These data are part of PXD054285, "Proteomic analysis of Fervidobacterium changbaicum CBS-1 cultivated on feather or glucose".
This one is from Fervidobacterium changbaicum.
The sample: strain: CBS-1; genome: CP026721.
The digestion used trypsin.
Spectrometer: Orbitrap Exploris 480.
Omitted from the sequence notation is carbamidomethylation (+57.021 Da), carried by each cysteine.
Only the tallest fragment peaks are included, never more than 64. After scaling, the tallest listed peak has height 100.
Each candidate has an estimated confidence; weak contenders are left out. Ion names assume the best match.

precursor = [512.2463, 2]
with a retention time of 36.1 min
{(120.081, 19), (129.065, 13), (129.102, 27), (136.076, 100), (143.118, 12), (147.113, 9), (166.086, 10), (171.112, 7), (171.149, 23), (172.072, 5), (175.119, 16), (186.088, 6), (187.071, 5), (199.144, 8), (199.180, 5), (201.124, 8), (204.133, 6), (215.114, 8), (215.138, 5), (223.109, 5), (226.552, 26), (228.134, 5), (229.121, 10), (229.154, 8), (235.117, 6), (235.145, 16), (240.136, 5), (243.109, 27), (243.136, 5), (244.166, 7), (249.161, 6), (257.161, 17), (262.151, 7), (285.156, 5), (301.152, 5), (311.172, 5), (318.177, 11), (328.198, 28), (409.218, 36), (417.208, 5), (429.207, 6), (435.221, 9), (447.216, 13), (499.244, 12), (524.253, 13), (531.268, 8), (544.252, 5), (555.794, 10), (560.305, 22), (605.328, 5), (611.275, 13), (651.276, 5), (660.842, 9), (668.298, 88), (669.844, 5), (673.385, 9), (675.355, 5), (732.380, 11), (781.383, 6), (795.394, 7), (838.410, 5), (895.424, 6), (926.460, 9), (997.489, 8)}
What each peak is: 668.298 -> y6 | 409.218 -> y3 | 243.109 -> b4 | 120.081 -> F immonium | 175.119 -> y1 | 611.275 -> y5 | 524.253 -> y4 | 129.065 -> b2 | 215.114 -> a4 | 262.151 -> y2 | 186.088 -> b3 | 781.383 -> y7 | 895.424 -> y9 | 285.156 -> GGGI internal | 651.276 -> y6-NH3 | 228.134 -> GGI internal | 838.410 -> y8 | 172.072 -> GGG internal
Call: AGGGIGSN(deam)FSR
Estimated probability: 99%
Molecular formula: C42H66N14O16
Monoisotopic mass: 1022.4781 Da
Mass error: -0.1 ppm
Matched intensity: 34%
Bond coverage: 9 of 10
Species: Fervidobacterium changbaicum
Order taken from the database: A1-G2